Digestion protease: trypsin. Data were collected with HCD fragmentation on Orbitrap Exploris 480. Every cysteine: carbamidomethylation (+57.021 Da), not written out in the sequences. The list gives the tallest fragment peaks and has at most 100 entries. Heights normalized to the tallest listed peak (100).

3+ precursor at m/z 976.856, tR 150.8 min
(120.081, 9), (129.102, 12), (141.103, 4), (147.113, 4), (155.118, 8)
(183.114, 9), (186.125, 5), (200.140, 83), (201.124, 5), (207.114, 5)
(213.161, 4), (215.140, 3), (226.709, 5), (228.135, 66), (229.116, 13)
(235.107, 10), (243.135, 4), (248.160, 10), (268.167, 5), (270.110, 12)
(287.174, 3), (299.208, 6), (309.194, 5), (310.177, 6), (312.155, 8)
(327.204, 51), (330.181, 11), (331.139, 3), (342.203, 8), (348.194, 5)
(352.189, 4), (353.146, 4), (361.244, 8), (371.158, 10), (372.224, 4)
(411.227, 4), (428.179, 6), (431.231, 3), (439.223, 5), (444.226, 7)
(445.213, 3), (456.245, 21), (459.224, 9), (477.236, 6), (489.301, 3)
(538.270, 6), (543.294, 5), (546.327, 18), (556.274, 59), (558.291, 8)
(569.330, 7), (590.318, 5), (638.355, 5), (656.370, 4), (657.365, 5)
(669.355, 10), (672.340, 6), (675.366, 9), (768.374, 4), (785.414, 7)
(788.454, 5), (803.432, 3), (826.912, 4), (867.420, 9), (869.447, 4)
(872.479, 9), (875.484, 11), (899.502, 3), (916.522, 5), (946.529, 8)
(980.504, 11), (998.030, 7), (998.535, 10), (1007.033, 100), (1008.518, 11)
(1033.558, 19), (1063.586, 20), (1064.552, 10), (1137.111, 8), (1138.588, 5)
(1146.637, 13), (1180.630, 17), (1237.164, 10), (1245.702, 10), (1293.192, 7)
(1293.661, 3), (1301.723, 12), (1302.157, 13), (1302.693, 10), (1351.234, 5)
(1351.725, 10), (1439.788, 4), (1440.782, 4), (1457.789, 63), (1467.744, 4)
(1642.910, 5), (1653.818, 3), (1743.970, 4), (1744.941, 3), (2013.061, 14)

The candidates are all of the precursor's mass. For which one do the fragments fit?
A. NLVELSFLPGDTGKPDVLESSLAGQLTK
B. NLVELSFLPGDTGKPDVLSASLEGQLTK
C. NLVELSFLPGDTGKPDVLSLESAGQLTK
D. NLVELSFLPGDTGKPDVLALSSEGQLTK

Answer: B
How many b and y ions match? 26 for A, 30 for B, 27 for C and 27 for D.

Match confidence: secure, 99%
Ion assignments:
imm F 120.081
y1-H2O 129.102
y1 147.113
internal LS-H2O 183.114
internal GK 186.125
a2 200.140
internal LS 201.124
internal SF-CO 207.114
internal LV 213.161
internal LT 215.140
b2 228.135
internal SF 235.107
internal EL 243.135
y2 248.160
internal LPG 268.167
internal PGD 270.110
internal TGK 287.174
a3 299.208
b3-H2O 309.194
b3-NH3 310.177
internal PDV 312.155
b3 327.204
internal LSF-H2O 330.181
internal LVE 342.203
internal LSF 348.194
y3 361.244
internal PGDT 371.158
internal PGDTG 428.179
b4-NH3 439.223
b4 456.245
internal ELSF 477.236
y4 489.301
y5 546.327
internal PGDTGK 556.274
b5 569.330
b6-H2O 638.355
b6 656.370
y6-H2O 657.365
y6 675.366
b7-H2O 785.414
y7 788.454
b7 803.432
y17++ 872.479
y8 875.484
b8-NH3 899.502
b8 916.522
y9 946.529
y20-H2O++ 998.030
y20-H2O++ iso1 998.535
y20++ 1007.033
y10 1033.558
y21++ 1063.586
y22++ 1137.111
y11 1146.637
y23++ 1180.630
y24++ 1237.164
y12 1245.702
y25-NH3++ 1293.192
y26++ 1351.234
y26++ iso1 1351.725
y14-H2O 1439.788
y14-NH3 1440.782
y14 1457.789
y16 1642.910
y17 1743.970
y20 2013.061